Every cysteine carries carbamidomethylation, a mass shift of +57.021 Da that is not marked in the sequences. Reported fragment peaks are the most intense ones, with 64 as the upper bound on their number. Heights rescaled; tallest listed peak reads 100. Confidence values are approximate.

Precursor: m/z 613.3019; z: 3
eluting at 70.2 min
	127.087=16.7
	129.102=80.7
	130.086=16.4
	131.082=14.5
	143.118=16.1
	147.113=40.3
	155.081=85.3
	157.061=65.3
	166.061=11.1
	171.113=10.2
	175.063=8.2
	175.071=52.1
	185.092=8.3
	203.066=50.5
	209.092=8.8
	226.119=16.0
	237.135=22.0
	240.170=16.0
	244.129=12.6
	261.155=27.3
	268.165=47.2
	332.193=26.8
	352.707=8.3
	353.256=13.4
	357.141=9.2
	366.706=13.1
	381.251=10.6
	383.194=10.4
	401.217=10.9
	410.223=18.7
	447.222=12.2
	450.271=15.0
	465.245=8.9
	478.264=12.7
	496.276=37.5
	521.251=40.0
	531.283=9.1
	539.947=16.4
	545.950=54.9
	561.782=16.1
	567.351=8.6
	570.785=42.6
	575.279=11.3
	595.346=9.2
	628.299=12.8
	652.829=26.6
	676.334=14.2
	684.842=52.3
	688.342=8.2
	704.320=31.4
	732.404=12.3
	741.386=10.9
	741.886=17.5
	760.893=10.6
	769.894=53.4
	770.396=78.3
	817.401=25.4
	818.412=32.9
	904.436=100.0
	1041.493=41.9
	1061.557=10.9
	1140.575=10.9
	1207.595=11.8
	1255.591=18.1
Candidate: SDPGILDVHSIEQDANK
ID confidence: almost certain
Not ruled out: none found
Chemical formula: C77H124N22O30; Monoisotopic mass: 1836.8854 Da; Protein match: Uncharacterized protein LOC113508942 isoform X1 (LOC113508942, A0A7E5X5Q3); Observed mass: 1836.884 Da; Order not fixed by the main ion series: S1-D2
Identified fragments:
	127.087=16.7 [int PG-CO]
	129.102=80.7 [y1-H2O]
	130.086=16.4 [y1-NH3]
	131.082=14.5 [y2^2]
	143.118=16.1 [int GI-CO]
	147.113=40.3 [y1]
	155.081=85.3 [int PG]
	157.061=65.3 [unassigned]
	166.061=11.1 [unassigned]
	171.113=10.2 [int GI]
	175.063=8.2 [unassigned]
	175.071=52.1 [a2]
	185.092=8.3 [unassigned]
	203.066=50.5 [b2]
	209.092=8.8 [unassigned]
	226.119=16.0 [unassigned]
	237.135=22.0 [int VH]
	240.170=16.0 [unassigned]
	244.129=12.6 [y2-NH3]
	261.155=27.3 [y2]
	268.165=47.2 [int PGI]
	332.193=26.8 [y3]
	352.707=8.3 [unassigned]
	353.256=13.4 [unassigned]
	357.141=9.2 [b4]
	366.706=13.1 [unassigned]
	381.251=10.6 [int PGIL]
	383.194=10.4 [int DPGI]
	401.217=10.9 [unassigned]
	410.223=18.7 [unassigned]
	447.222=12.2 [y4]
	450.271=15.0 [unassigned]
	465.245=8.9 [int LDVH]
	478.264=12.7 [unassigned]
	496.276=37.5 [int PGILD]
	521.251=40.0 [y9^2]
	531.283=9.1 [unassigned]
	539.947=16.4 [unassigned]
	545.950=54.9 [y15^3]
	561.782=16.1 [y10-H2O^2]
	567.351=8.6 [unassigned]
	570.785=42.6 [y10^2]
	575.279=11.3 [y5]
	595.346=9.2 [int PGILDV]
	628.299=12.8 [y11^2]
	652.829=26.6 [unassigned]
	676.334=14.2 [y12-NH3^2]
	684.842=52.3 [y12^2]
	688.342=8.2 [unassigned]
	704.320=31.4 [y6]
	732.404=12.3 [unassigned]
	741.386=10.9 [y13^2]
	741.886=17.5 [y13^2 isotope]
	760.893=10.6 [y14-H2O^2]
	769.894=53.4 [y14^2]
	770.396=78.3 [y14^2 isotope]
	817.401=25.4 [y7]
	818.412=32.9 [unassigned]
	904.436=100.0 [y8]
	1041.493=41.9 [y9]
	1061.557=10.9 [unassigned]
	1140.575=10.9 [y10]
	1207.595=11.8 [unassigned]
	1255.591=18.1 [y11]

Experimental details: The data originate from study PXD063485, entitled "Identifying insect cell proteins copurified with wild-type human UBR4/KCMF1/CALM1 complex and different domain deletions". Species sampled: Trichoplusia ni. Recorded for this sample: strain: High Five cells; material: purified recombinant human UBR4/KCMF1/CALM1 complex with copurified insect proteins; extract: HisTrap affinity and size-exclusion purification. Protein digestion was performed with trypsin. Spectra from Orbitrap Exploris 480, fragmentation method HCD.